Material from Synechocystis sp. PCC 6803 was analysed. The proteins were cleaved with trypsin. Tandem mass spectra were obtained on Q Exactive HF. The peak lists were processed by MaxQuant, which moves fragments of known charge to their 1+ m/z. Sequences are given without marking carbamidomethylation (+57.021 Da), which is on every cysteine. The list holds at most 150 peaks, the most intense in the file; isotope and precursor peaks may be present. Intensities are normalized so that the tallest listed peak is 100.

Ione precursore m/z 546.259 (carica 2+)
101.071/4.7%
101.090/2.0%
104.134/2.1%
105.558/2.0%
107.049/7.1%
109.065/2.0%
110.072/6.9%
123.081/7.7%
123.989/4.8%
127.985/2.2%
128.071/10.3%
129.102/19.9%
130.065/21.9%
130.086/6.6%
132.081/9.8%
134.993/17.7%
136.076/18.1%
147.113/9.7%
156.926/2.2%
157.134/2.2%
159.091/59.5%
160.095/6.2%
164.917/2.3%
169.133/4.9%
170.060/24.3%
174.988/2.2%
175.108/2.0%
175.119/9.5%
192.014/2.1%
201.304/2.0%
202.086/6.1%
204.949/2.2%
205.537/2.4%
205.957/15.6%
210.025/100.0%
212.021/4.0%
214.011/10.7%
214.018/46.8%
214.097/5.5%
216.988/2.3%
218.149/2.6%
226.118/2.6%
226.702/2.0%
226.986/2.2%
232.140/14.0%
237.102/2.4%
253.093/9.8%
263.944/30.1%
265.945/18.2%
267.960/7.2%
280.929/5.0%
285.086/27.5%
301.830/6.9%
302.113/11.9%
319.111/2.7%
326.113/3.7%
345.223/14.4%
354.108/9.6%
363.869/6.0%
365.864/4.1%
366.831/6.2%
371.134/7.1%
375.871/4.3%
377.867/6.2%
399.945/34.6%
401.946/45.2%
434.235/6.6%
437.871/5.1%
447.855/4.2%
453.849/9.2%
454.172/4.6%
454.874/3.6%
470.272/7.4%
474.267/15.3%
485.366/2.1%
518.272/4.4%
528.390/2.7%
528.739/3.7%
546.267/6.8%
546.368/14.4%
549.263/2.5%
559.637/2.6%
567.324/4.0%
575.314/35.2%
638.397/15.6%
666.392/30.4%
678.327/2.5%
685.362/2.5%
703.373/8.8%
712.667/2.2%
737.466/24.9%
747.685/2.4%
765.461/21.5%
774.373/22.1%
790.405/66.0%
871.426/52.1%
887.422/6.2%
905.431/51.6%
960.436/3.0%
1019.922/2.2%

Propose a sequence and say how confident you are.
1. WDSQTELGR 99%

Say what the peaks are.
790.405: y7+; 159.091: W immonium; 905.431: y8+; 575.314: y5+; 474.267: y4+; 345.223: y3+; 232.140: y2+; 302.113: b2+; 175.119: y1+; 703.373: y6+; 371.134: b3-H2O+; 160.095: W immonium isotope; 887.422: y8-H2O+; 101.071: Q immonium; 685.362: y6-H2O+

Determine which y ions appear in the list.
y1, y2, y3, y4, y5, y6, y7 and y8.

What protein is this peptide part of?
Chromophore lyase CpcS/CpeS 1 (cpcS1, P73747), residues 51 to 59.

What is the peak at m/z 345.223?
The peak at m/z 345.223 belongs to y3+, i.e. the last 3 residues (LGR), charge 1+.

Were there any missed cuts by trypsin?
No missed sites.